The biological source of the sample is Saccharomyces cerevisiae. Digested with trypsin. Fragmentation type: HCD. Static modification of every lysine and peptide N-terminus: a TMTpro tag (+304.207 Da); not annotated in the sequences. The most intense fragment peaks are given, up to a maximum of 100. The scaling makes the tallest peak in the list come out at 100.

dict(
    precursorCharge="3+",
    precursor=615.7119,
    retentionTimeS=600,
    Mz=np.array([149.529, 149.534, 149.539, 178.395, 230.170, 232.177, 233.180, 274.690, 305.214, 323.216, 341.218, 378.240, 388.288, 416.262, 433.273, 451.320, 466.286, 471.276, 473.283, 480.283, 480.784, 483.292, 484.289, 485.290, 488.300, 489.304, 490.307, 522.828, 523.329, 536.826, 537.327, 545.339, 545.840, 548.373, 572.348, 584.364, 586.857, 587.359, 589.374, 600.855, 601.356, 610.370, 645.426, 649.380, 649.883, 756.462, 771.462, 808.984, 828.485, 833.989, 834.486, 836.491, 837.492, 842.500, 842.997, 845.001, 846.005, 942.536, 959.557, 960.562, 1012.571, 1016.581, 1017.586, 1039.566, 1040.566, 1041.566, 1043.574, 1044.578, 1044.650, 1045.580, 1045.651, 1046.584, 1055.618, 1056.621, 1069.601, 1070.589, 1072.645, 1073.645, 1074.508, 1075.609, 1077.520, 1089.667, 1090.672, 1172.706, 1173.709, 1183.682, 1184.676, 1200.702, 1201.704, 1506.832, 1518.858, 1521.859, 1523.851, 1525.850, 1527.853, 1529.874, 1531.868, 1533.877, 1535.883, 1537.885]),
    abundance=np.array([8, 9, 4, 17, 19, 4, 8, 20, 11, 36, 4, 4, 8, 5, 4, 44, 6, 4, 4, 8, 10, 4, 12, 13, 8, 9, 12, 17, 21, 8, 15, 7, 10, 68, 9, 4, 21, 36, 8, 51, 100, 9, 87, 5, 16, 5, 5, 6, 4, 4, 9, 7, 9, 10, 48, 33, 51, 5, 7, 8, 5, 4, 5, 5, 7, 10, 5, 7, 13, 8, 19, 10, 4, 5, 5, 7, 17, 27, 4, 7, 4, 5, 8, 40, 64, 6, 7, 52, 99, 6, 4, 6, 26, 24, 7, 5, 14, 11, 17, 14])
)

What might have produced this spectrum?
QRPVSSLQPPK
Match probability: 99%

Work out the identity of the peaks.
y2^2 274.690
tag ion 305.214
y3^2 323.216
b1 433.273
y1 451.320
b6-H2O^2 471.276
b6^2 480.283
b7^2 536.826
y2 548.373
b2-NH3 572.348
b2 589.374
b8^2 600.855
y3 645.426
b9^2 649.380
y4-NH3 756.462
b6-NH3 942.536
b6 959.557
b6+i 960.562
a7 1044.650
b7-NH3 1055.618
b7 1072.645
a8 1172.706
b8-NH3 1183.682
b8-NH3+i 1184.676
b8 1200.702